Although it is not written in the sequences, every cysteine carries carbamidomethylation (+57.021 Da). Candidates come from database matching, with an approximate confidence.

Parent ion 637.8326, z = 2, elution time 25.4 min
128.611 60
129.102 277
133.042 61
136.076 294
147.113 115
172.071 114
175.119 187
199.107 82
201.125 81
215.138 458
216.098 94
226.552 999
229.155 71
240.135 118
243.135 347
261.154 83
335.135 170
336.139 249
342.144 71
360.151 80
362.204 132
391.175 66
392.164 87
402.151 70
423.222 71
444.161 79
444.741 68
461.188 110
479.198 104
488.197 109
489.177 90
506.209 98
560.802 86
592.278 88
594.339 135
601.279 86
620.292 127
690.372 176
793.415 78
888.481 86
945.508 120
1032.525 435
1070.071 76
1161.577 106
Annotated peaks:
147.113  y1 +K
261.154  y2 +N
362.204  y3 +T
690.372  y7
888.481  y9 +PT
444.741  y9^2
945.508  y10 +G
1032.525  y11 +S
1161.577  y12 +E
243.135  b2 +IE
129.102  y1-18
215.138  a2
216.098  internal GAS
Proposed peptides:
* IESGPTGASITNK - 99%
Elemental formula: C53H91N15O21 | Calculated mass: 1273.6514 Da | Precursor error: -0.6 ppm | Explained intensity: 37% | Protein: Uncharacterized protein (Ferpe_1343, H9UD27) | Position in protein: 161-173 | Precursor neutral mass: 1273.651 Da | Stretches of unproven order: P5-T6, G7-I10

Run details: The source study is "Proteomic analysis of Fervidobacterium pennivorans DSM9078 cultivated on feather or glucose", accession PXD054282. The sample material stems from Fervidobacterium pennivorans DSM 9078. The sample: strain: DSM 9078; genome: CP003260. Digestion protease: trypsin. Which instrument? Orbitrap Exploris 480.